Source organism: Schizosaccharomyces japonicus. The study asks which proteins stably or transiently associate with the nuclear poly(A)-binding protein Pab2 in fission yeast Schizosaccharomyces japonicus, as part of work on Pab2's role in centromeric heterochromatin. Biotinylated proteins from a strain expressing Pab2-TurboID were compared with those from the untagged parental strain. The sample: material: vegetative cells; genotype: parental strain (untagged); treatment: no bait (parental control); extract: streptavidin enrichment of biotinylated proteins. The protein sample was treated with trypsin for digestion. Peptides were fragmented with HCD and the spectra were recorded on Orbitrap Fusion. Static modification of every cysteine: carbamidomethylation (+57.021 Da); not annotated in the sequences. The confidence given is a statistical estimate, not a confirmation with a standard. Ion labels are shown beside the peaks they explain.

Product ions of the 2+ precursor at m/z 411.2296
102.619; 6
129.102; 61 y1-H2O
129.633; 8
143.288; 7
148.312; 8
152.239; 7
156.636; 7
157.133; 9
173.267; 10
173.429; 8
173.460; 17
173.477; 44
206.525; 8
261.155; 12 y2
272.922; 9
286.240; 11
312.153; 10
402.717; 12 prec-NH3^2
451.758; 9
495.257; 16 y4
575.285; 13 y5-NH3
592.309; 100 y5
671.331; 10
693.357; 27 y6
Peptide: KTPSFNK
Posterior probability: 98%
Matched intensity: 56%
Source protein: Lactoylglutathione lyase (glo1, B6K7L2)
Species: Schizosaccharomyces japonicus
Order not fixed by the main ion series: S4-F5, N6-K7